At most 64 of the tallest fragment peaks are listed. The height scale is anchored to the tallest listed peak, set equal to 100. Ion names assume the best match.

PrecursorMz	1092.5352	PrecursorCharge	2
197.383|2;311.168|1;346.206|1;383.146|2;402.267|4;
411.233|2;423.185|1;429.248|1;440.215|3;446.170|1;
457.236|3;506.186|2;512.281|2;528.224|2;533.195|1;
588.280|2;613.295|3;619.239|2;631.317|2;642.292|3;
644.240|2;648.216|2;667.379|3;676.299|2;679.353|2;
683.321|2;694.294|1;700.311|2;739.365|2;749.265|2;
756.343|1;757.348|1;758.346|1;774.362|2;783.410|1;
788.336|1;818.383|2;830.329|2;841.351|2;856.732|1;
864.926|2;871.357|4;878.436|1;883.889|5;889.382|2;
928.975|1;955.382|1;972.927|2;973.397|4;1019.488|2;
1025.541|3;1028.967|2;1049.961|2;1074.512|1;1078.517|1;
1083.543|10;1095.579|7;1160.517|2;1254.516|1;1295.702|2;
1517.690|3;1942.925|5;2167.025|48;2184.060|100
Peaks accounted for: y(4) 402.267; y(6) +QH 667.379; y(10) 1095.579; y(12) +TV 1295.702; y(18) 1942.925; b(4) 457.236; b(5) +M 588.280; b(8) +ADD 889.382; b(11) +TVA 1160.517; b(14) +ELD 1517.690; b(19)++ 1019.488; b(3)-H2O 311.168; b(4)-NH3 440.215; b(6)-NH3 642.292; b(7)-H2O 756.343; b(8)-H2O 871.357; b(9)-NH3 973.397; a(4) 429.248; prec-H2O++ 1083.543; prec 2184.060; int(QMAD) 446.170
Leading candidate: QISQMADDTVAELDQHLAAK, 90%
Modifications: none
Formula: C91H150N26O34S
Precursor mass error: +1.4 ppm
Matched intensity: 57%
Cleavages seen: 9 of 19
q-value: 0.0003
Protein match: Ribosome-recycling factor, mitochondrial (Mrrf, Q9D6S7)
Protein positions: 237-256
Protein's organism: Mus musculus
Order not shown by the fragments: Q1-I2, S3-Q4, A6-D8, T9-V10, E12-D14, Q15-H16, L17-A19

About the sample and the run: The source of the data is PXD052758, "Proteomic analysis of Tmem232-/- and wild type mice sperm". The sample under study is from Mus musculus. Protein digestion was performed with trypsin. MS/MS acquired on timsTOF Pro. Fragments with a clear isotope pattern were recalculated as singly charged ions.